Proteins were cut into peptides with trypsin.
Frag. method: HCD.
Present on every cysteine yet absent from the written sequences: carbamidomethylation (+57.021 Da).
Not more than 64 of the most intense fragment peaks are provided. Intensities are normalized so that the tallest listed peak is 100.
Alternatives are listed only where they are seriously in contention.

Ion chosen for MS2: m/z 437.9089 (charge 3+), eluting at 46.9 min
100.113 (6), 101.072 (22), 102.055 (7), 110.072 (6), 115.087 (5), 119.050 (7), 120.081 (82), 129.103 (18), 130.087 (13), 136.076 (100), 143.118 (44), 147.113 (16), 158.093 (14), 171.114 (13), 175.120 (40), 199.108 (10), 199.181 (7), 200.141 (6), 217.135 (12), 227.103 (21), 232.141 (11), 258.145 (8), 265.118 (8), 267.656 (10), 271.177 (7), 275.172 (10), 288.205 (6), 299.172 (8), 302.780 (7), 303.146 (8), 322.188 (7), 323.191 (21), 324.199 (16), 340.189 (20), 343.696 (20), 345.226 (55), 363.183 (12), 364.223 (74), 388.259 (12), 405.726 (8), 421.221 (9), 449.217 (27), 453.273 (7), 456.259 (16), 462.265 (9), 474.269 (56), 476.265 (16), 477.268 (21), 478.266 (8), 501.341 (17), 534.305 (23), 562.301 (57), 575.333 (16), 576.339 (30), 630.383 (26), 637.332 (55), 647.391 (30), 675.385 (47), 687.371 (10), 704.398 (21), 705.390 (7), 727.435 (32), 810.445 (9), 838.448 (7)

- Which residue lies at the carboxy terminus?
  Arginine, R.

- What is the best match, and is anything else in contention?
  YRELLYEGLR
ID confidence: firm
Not ruled out: none in contention

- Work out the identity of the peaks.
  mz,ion
102.055,imm E
136.076,imm Y
158.093,y1-NH3
175.120,y1
271.177,y2-NH3
288.205,y2
303.146,b2-NH3
345.226,y3
421.221,a3
449.217,b3
456.259,y4-H2O
474.269,y4
534.305,a4
562.301,b4
637.332,y5
647.391,a5
675.385,b5
838.448,b6
Likely interfering peptide: GLQVLMGR, charge 2, m/z 437.25; its peaks: b2 171.114, y2 232.141, b3 299.172, y3 363.183, y4 476.265, y5 575.333